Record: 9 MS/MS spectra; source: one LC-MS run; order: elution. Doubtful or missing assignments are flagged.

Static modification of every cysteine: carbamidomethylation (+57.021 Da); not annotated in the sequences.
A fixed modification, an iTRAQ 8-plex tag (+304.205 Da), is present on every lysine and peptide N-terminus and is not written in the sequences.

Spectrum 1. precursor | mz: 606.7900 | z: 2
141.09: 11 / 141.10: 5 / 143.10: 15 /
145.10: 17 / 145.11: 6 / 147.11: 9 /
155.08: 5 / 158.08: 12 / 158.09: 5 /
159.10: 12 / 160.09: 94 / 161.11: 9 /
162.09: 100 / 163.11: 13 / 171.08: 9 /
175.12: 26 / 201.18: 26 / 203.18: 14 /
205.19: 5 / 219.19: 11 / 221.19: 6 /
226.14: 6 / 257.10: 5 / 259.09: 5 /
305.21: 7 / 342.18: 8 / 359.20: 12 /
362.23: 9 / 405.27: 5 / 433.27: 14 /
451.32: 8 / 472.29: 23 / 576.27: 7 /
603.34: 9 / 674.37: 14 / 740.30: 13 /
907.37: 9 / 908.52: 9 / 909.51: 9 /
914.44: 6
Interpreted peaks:
- y1-NH3+, 158.09
- y1+, 175.12
- y3-NH3+, 342.18
- y3+, 359.20
- y4+, 472.29
- b3+, 740.30
Proposed sequence: CCDIPSR as its M+1 isotope
Match probability: 55%

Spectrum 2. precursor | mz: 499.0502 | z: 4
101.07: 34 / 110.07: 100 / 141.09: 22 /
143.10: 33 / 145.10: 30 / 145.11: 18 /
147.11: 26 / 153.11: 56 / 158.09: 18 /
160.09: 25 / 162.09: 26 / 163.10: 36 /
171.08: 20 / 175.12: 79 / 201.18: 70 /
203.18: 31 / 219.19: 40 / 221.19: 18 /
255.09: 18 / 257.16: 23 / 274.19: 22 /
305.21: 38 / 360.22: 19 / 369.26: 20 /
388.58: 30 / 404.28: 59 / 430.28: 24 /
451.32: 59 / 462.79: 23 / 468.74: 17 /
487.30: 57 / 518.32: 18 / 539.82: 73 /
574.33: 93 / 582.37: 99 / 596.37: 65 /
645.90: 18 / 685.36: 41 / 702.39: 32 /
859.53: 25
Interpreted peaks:
- imm(Q), 101.07
- imm(H), 110.07
- y1-NH3+, 158.09
- y1+, 175.12
- y2-NH3+, 257.16
- y2+, 274.19
- intact tag, 305.21
- b8+++, 360.22
- b1+, 404.28
- y4+, 430.28
- b6++, 462.79
- y5+, 487.30
- b3+, 518.32
- b8++, 539.82
- y6+, 574.33
- b9++, 596.37
- b10++, 645.90
- y7-NH3+, 685.36
- y7+, 702.39
Proposed sequence: VGGHLRPGIVQSGGVVR as its M+1 isotope
Match probability: 99%
Matched intensity: 54%
Organism: Homo sapiens

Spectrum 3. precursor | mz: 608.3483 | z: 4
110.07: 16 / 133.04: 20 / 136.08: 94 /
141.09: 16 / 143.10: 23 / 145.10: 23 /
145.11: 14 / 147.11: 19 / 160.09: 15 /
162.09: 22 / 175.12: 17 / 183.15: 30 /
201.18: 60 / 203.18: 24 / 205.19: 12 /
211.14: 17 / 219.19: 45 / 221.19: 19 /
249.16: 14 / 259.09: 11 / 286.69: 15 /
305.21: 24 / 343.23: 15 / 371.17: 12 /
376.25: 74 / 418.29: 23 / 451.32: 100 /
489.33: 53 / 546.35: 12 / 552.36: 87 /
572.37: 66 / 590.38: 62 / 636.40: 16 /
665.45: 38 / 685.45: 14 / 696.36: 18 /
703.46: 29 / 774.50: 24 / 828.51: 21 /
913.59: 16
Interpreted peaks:
- imm(C(cam)), 133.04
- imm(Y), 136.08
- int(PL-CO), 183.15
- int(PL), 211.14
- intact tag, 305.21
- int(CPL), 371.17
- b1+, 376.25
- y1+, 451.32
- b2+, 489.33
- y2+, 552.36
- b3-H2O+, 572.37
- b3+, 590.38
- y3+, 665.45
- b4-H2O+, 685.45
- b4+, 703.46
- b5+, 774.50
- y4+, 828.51
Proposed sequence: AITIANQTNCPLYITK as its M+1 isotope
Match probability: 98%
Matched intensity: 62%
Organism: Homo sapiens

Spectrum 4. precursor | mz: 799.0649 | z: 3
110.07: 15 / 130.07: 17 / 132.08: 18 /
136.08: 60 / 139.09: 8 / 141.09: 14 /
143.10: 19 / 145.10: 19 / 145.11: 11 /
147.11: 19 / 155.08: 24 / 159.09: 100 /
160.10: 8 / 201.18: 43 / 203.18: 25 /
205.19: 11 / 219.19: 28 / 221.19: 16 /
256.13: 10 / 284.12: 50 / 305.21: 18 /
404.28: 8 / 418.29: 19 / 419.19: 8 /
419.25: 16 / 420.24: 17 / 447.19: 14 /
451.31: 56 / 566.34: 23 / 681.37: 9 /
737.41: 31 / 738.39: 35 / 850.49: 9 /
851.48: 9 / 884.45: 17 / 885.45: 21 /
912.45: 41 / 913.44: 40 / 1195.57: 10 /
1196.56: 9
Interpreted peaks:
- imm(Y), 136.08
- imm(W), 159.09
- imm(W) isotope, 160.10
- int(PGE), 284.12
- intact tag, 305.21
- b1+, 419.25
- int(PGEY), 447.19
- y1+, 451.31
- y2+, 566.34
- y3+, 681.37
- y4+, 738.39
- y5+, 851.48
- a5+, 884.45
- b5+, 912.45
- b8+, 1195.57
Proposed sequence: NYCGLPGEYWLGN[+0.9840]DK
Match probability: 90%
Lower-ranked matches: N[+0.9840]YCGLPGEYWLGNDK - 5%
Matched intensity: 50%
Organism: Homo sapiens

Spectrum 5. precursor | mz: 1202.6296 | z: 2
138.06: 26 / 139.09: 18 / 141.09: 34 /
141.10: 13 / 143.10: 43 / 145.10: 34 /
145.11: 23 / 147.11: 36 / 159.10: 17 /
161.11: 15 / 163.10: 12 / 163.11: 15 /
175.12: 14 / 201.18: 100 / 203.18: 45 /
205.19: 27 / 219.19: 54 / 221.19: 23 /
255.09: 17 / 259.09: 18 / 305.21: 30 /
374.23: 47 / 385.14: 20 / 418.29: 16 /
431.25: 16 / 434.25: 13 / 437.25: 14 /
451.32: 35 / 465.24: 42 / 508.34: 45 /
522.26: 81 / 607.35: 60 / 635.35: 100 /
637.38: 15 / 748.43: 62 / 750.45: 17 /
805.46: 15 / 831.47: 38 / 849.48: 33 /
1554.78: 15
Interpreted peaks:
- intact tag, 305.21
- int(PGDD), 385.14
- a1+, 437.25
- y1+, 451.32
- b1+, 465.24
- y2+, 508.34
- b2+, 522.26
- a3+, 607.35
- b3+, 635.35
- y3+, 637.38
- b4+, 748.43
- b5-H2O+, 831.47
- b5+, 849.48
- y11+, 1554.78
Proposed sequence: CGILTPGDDFLCLEGK as its M+1 isotope
Match probability: 99%
Matched intensity: 46%
Organism: Homo sapiens

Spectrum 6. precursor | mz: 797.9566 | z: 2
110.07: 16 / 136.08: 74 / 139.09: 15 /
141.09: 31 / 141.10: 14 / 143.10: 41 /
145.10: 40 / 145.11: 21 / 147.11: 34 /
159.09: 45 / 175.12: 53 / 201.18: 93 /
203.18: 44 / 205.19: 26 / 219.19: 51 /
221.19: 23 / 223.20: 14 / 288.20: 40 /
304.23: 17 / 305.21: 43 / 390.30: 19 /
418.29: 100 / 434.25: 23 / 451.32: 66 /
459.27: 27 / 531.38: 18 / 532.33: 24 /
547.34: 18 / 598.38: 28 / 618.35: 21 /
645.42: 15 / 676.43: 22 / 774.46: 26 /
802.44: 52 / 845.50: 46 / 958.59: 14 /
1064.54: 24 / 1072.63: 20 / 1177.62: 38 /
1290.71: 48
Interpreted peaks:
- y1+, 175.12
- y2+, 288.20
- a1+, 390.30
- b1+, 418.29
- y4+, 459.27
- b2+, 531.38
- y7+, 802.44
- y9+, 1064.54
- y10+, 1177.62
Proposed sequence: IIFDITEGNLR
Match probability: 99%
Matched intensity: 27%
Organism: Homo sapiens
Specificity: one end was not made by the enzyme

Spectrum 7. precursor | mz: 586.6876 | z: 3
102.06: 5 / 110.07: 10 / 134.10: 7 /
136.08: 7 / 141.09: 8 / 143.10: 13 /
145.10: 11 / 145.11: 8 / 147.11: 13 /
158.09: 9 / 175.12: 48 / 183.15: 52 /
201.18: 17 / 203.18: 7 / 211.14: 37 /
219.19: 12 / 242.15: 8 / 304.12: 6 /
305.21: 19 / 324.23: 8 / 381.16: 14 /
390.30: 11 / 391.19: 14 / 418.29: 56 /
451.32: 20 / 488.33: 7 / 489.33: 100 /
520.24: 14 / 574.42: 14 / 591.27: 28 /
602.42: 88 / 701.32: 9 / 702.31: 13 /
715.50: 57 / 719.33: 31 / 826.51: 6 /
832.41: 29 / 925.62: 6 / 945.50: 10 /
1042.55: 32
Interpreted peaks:
- imm(E), 102.06
- y1-NH3+, 158.09
- y1+, 175.12
- int(LP-CO), 183.15
- int(LP), 211.14
- int(LQ), 242.15
- intact tag, 305.21
- int(LLP), 324.23
- a1+, 390.30
- y3+, 391.19
- b1+, 418.29
- b2+, 489.33
- y4+, 520.24
- a3+, 574.42
- y5+, 591.27
- b3+, 602.42
- y6-H2O+, 701.32
- y6-NH3+, 702.31
- b4+, 715.50
- y6+, 719.33
- y7+, 832.41
- b6+, 925.62
- y8+, 945.50
- y9+, 1042.55
Proposed sequence: IALLPLLQAETDR as its M+1 isotope
Match probability: 99%
Matched intensity: 81%
Organism: Homo sapiens

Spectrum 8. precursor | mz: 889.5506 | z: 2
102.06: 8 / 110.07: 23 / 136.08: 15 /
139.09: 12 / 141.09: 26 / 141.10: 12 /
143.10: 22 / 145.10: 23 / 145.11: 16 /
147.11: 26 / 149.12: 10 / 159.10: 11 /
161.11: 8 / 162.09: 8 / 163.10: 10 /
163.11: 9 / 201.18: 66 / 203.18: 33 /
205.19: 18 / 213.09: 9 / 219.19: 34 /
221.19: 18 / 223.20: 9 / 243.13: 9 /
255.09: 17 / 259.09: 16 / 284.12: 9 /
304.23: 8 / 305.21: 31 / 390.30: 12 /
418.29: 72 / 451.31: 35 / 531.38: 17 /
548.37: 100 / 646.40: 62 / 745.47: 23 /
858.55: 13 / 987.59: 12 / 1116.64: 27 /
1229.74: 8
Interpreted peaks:
- imm(E), 102.06
- int(LE), 243.13
- int(EE), 259.09
- intact tag, 305.21
- a1+, 390.30
- b1+, 418.29
- y1+, 451.31
- b2+, 531.38
- y2+, 548.37
- b3+, 646.40
- b4+, 745.47
- b5+, 858.55
- b6+, 987.59
- b7+, 1116.64
- b8+, 1229.74
Proposed sequence: ILDVLEEIPK as its M+1 isotope
Match probability: 99%
Matched intensity: 50%
Organism: Homo sapiens

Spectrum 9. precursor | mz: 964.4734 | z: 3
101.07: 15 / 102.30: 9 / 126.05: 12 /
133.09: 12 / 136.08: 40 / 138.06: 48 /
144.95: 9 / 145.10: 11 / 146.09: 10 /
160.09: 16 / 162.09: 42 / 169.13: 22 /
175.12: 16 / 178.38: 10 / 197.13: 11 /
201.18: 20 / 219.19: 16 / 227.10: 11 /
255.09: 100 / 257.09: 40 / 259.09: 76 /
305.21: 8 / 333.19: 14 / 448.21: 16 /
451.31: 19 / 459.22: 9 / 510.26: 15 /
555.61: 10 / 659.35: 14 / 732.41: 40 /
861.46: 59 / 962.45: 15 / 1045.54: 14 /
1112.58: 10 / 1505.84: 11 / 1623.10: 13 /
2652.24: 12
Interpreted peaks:
- imm(Q), 101.07
- y1+, 175.12
- intact tag, 305.21
- y3+, 333.19
- y4+, 448.21
- b5+, 732.41
- b6+, 861.46
- y9+, 962.45
Proposed sequence: GALADEPPSLDPVQ[+0.9840]SFSQEAVDTGR
Match probability: 50%
Lower-ranked matches: GALADEPPSLDPVQSFSQEAVDTGR as its M+1 isotope - 35%
Organism: Homo sapiens

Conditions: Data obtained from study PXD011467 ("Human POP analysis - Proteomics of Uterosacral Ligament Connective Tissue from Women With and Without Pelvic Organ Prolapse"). Organism(s): Homo sapiens. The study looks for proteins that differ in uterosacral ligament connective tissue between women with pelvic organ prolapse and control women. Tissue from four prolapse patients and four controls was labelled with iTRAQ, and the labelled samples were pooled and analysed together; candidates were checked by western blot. Experimental condition: material: uterosacral ligament connective tissue. Digestion enzyme: trypsin. Acquisition instrument: Q Exactive.